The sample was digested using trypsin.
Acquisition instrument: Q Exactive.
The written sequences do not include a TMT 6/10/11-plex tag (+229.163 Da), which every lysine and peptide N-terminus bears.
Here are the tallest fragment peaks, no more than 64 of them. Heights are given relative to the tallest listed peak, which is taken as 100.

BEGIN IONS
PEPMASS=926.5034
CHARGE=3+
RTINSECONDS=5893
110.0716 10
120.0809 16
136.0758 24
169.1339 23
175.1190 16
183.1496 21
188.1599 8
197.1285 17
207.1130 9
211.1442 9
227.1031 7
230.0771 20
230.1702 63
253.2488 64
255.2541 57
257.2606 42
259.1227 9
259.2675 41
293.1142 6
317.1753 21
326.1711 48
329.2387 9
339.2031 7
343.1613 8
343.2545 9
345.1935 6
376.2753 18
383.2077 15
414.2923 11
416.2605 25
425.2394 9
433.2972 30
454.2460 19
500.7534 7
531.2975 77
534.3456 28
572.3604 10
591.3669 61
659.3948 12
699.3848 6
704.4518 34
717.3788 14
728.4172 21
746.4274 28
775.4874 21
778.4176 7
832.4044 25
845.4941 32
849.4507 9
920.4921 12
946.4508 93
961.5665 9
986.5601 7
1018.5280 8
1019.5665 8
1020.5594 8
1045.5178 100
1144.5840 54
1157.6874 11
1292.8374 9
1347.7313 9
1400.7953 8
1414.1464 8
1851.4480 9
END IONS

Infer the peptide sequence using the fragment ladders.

The precursor is at m/z 926.5034, its charge is 3+, and its neutral mass is 2776.488 Da.

y series, reading in from the C-terminus, initial value water plus a proton (19.018):
y1 376.2753: +357.2575 = K(+229.16)
y2 433.2972: +57.0219 = G
y3 534.3456: +101.0484 = T
y4 591.3669: +57.0213 = G
y5 704.4518: +113.0849 = L/I
y6 775.4874: +71.0356 = A
y7 961.5665: +186.0791 = W
y9 1157.6874: +196.1209 = a gap consistent with P + V
What is left from the last y ion to MH+: 1619.81 = a stretch of undetermined residues

b ions: N-terminus first, starting mass one proton (1.007):
b1 329.2387: +328.2314 = V with the terminal +229.16
b3 531.2975: +202.0588 = a gap consistent with A + M, or C + V, or D + S
b4 717.3788: +186.0813 = W
b5 832.4044: +115.0256 = D
b6 946.4508: +114.0464 = N
b7 1045.5178: +99.0670 = V
b8 1144.5840: +99.0662 = V

b 1144.5840 plus y 1157.6874 differs from the neutral mass plus two protons by 476.23 = a stretch of undetermined residues

Partial sequence: V(202.0588 Da)WDNVV(476.23 Da)(196.1209 Da)WALGTGK. Any L could be I.

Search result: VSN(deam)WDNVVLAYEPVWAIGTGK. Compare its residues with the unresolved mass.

The gap of 202.0588 is SN(deam), calculated 202.059.
The gap of 476.23 is LAYE, calculated 476.227.
The gap of 196.1209 is PV, calculated 196.121.
Total: 2776.484 Da calculated, 2776.488 Da from the precursor.

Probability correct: 0.98
Fragment annotation: 136.0758 -> imm Y, 169.1339 -> internal PV-CO, 197.1285 -> internal PV, 227.1031 -> internal EP, 230.0771 -> internal DN, 230.1702 -> tag ion, 293.1142 -> internal YE, 326.1711 -> internal EPV, 329.2387 -> b1, 376.2753 -> y1, 383.2077 -> internal PVW, 433.2972 -> y2, 454.2460 -> internal PVWA, 531.2975 -> b3, 534.3456 -> y3, 591.3669 -> y4, 704.4518 -> y5, 717.3788 -> b4, 775.4874 -> y6, 832.4044 -> b5, 920.4921 -> prec-H2O+++, 946.4508 -> b6, 961.5665 -> y7, 1045.5178 -> b7, 1144.5840 -> b8, 1157.6874 -> y9